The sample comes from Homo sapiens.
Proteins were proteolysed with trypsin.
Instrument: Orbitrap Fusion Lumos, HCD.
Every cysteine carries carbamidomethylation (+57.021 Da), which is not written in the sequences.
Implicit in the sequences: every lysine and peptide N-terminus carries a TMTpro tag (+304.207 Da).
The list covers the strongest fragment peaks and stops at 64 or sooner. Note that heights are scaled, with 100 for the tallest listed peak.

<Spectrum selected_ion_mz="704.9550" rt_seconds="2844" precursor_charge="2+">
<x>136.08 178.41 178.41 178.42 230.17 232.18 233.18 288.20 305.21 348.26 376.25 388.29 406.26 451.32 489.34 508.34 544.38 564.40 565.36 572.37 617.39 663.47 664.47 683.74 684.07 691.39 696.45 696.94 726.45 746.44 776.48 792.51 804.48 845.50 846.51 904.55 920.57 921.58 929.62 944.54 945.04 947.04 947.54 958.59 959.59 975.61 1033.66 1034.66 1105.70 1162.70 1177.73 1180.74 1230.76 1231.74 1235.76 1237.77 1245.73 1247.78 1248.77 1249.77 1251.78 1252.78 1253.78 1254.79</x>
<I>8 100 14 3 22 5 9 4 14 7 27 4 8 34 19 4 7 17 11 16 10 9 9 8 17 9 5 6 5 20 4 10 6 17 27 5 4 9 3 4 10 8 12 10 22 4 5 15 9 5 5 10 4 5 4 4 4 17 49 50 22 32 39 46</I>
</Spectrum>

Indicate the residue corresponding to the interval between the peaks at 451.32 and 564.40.
Difference 113.08, in line with leucine or isoleucine (L/I) (residue mass 113.08).

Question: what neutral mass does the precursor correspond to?
1407.895 Da, from (m/z − 1.00728) × 2.

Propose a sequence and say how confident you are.
ALQEVLK
Estimated confidence: 99%

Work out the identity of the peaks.
  305.21 intact tag
  348.26 a1+
  376.25 b1+
  451.32 y1+
  489.34 b2+
  564.40 y2+
  617.39 b3+
  663.47 y3+
  746.44 b4+
  792.51 y4+
  845.50 b5+
  920.57 y5+
  958.59 b6+
  1033.66 y6+

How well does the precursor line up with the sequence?
+0.6 ppm, based on a calculated m/z of 704.9546.

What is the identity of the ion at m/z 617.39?
The ion b3+ gives the peak at m/z 617.39; it corresponds to the first 3 residues (ALQ), charge 1+.